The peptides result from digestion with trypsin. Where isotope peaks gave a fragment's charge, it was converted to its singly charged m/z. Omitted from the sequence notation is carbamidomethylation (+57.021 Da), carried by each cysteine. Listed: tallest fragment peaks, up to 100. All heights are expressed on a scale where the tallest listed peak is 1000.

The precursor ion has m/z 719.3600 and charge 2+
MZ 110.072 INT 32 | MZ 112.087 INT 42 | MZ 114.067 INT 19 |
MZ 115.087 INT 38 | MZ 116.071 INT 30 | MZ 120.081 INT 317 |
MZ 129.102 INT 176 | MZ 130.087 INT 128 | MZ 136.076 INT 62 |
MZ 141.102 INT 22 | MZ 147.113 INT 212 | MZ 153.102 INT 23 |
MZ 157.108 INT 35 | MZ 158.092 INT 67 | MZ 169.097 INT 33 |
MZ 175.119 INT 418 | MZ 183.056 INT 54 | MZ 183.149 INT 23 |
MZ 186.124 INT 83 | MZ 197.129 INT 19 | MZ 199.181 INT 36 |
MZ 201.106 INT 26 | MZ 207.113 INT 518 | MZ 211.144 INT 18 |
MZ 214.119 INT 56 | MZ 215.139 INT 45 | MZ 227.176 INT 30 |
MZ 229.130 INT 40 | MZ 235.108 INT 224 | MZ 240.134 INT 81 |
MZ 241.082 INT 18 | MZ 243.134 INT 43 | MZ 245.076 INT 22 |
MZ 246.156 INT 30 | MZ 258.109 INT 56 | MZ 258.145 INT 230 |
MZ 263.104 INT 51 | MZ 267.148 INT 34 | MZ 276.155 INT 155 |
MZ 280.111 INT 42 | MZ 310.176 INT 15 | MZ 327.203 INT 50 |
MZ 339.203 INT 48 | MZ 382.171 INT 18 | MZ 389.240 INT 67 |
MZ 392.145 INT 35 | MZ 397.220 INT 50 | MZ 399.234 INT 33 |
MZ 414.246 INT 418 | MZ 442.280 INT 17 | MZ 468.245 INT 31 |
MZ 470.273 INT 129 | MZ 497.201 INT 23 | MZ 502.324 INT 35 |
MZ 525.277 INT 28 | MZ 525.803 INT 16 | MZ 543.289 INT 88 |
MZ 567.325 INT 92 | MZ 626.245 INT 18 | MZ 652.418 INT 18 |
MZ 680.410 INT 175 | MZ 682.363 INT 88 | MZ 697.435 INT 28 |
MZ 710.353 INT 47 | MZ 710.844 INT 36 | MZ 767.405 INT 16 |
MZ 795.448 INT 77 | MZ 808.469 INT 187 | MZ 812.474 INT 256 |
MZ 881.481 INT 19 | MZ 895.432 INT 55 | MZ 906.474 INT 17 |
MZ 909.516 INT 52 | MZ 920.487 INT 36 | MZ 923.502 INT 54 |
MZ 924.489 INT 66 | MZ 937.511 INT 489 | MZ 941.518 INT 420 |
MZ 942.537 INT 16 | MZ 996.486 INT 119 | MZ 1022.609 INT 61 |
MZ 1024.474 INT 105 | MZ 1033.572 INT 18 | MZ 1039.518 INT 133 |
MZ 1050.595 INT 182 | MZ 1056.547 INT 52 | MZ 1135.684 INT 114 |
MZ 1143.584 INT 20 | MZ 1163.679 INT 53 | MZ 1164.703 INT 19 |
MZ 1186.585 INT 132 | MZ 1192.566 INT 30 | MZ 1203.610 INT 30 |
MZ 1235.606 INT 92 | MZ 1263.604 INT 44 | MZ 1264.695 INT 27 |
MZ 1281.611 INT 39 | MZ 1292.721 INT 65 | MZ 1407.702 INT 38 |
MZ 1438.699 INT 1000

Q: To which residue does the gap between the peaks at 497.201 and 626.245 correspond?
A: The gap comes to 129.044. The residue that fits is glutamate (E), residue mass 129.043.

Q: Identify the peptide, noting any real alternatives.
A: SFFDELREPAAR, 99%

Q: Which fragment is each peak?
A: 207.11 a2; 941.52 y8; 414.25 y4; 175.12 y1; 120.08 imm(F); 812.47 y7; 235.11 b2; 1039.52 y9-17; 1186.59 y10-17; 996.49 a8; 1024.47 b8; 1235.61 a11; 682.36 y6-17; 543.29 y5; 240.13 internal PAA; 795.45 y7-17; 158.09 y1-17; 924.49 y8-17; 895.43 b7; 923.50 y8-18; 1056.55 y9; 263.10 internal FD; 397.22 y4-17; 710.35 p-18(2+); 215.14 internal EL-28; 1263.60 b11; 243.13 internal EL; 112.09 imm(R-17); 229.13 y2-17; 710.84 p-17(2+); 157.11 y1-18; 392.15 internal FDE; 169.10 internal PA; 399.23 internal ELR; 1192.57 b10; 1203.61 y10; 246.16 y2; 525.28 y5-18; 497.20 b4; 245.08 internal DE; 141.10 internal PA-28; 626.25 b5

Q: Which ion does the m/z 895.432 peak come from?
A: The signal at m/z 895.432 corresponds to b7, namely the first 7 residues (SFFDELR), charge 1+.

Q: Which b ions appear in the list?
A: b2, b4, b5, b7, b8, b10 and b11.